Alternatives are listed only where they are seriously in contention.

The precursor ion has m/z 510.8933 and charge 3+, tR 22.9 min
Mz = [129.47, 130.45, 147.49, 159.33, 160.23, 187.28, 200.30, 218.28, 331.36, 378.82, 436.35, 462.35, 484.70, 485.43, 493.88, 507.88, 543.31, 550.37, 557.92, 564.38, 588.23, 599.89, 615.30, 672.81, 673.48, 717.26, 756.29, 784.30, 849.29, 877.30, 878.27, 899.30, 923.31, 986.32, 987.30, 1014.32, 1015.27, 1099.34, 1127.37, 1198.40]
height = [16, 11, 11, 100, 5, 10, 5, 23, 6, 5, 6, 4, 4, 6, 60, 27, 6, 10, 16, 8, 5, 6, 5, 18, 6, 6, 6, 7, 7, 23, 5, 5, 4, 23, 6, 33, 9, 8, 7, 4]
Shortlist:
- SVDDYH[Carbamidomethyl]EC[Carbamidomethyl]HLAK 30%
- SVDDYHEC[Carbamidomethyl]H[Carbamidomethyl]LAK 25%
- SVDDYHE[Carbamidomethyl]C[Carbamidomethyl]HLAK 15%
These differ only in where the modification sits.
Fragment ions, assuming the first: 147.49 is y1, 218.28 is y2, 331.36 is y3, 557.92 is y8++, 615.30 is y9++, 672.81 is y10++, 187.28 is b2, 200.30 is y2-H2O, 378.82 is b6-H2O++, 159.33 is a2

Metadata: Proteolytic enzyme: trypsin. Precursors were fragmented using HCD. MS2 resolution: low (0.5 m/z tolerance).